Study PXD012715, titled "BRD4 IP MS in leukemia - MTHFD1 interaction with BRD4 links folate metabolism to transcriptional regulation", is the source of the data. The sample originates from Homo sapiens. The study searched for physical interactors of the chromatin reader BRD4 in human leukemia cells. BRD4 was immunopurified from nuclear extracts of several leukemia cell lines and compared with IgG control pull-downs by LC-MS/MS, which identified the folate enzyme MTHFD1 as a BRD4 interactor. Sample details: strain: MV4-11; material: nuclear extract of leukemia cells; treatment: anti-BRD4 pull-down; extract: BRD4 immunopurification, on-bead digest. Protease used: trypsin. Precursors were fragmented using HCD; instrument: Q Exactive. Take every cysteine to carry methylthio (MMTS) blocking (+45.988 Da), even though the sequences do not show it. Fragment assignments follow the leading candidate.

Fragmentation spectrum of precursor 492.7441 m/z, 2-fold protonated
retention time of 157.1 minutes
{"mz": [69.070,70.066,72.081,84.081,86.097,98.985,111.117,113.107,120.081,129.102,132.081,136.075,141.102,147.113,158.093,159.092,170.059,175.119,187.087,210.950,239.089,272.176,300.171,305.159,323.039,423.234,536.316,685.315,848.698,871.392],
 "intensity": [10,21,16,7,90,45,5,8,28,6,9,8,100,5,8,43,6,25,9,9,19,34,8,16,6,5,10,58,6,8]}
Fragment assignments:
y1 +R	175.119
y3 +TF	423.234
y4 +I	536.316
y5 +C	685.315
y6 +W	871.392
b2 +IW	300.171
y1-NH3	158.093
y2-NH3	305.159
a2	272.176
L/I immonium	86.097
F immonium	120.081
W immonium	159.092
Peptide matches:
  IWCITFR | 0.99
Modifications: only the fixed ones
Calculated monoisotopic mass: 983.4721 Da
Explained intensity: 53%
Backbone bonds with an ion: 5 of 6
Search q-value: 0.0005
Observed mass: 983.474 Da
Order not fixed by the main ion series: T5-F6